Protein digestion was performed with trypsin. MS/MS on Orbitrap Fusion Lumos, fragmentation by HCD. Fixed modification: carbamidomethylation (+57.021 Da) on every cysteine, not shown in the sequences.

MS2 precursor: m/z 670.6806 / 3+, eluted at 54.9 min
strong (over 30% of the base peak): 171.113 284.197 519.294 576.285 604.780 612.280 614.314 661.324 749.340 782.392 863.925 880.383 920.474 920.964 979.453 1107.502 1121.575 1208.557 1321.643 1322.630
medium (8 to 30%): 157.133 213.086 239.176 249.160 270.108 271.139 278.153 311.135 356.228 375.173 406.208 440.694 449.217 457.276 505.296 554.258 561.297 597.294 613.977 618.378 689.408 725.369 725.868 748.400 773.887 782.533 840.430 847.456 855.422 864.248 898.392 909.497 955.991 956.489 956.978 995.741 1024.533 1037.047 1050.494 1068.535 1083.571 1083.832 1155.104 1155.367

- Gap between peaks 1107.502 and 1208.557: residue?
  Taking the difference yields 101.055, in agreement with threonine (T), residue mass 101.048.

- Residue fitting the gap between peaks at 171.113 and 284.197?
  Between the peaks lies a gap of 113.084, matching leucine or isoleucine (L/I), for which the residue mass is 113.084.

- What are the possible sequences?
  1. VAIYK[+114.0429]LTGAVMHYGNMK (99%)

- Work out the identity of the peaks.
  171.113 (b2), 278.153 (y2), 284.197 (b3), 356.228 (internal-K[+114.0429]L), 375.173 (y6++), 406.208 (internal-YK[+114.0429]), 440.694 (y7++), 449.217 (y4), 457.276 (internal-K[+114.0429]LT), 519.294 (internal-IYK[+114.0429]), 554.258 (y10++), 576.285 (y14+++), 604.780 (y11++), 612.280 (y5), 613.977 (y15+++), 614.314 (y15+++ isotope), 661.324 (y12++), 749.340 (y6), 773.887 (y13-NH3++), 782.392 (y13++), 863.925 (y14++), 880.383 (y7), 920.474 (y15++), 955.991 (y16++), 956.489 (y16++ isotope), 979.453 (y8), 1050.494 (y9), 1107.502 (y10), 1208.557 (y11), 1321.643 (y12)